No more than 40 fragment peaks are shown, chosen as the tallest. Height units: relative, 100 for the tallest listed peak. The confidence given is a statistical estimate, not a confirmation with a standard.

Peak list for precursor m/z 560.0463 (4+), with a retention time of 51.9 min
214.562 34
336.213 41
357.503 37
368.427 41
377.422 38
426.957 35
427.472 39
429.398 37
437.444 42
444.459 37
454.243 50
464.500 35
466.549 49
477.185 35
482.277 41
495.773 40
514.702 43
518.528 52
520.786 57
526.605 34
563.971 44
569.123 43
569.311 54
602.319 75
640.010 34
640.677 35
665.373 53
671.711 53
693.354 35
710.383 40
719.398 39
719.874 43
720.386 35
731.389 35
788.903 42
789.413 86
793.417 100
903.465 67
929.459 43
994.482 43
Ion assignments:
793.417,y6+
495.773,y8-NH3++
710.383,b6-H2O+
Proposed peptide: (+57.02)-TLLDIDNTRMTLDDFRIK (prob. 30%) or anything else (prob. 70%)

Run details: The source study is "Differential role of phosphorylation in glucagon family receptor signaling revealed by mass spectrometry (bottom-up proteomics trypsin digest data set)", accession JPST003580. Organism: Homo sapiens. Sample conditions: strain: FreeStyle 293-F; material: cells; treatment: GIP (1-42); dose: 1 µM; time: 10 min. The proteins were cleaved with trypsin.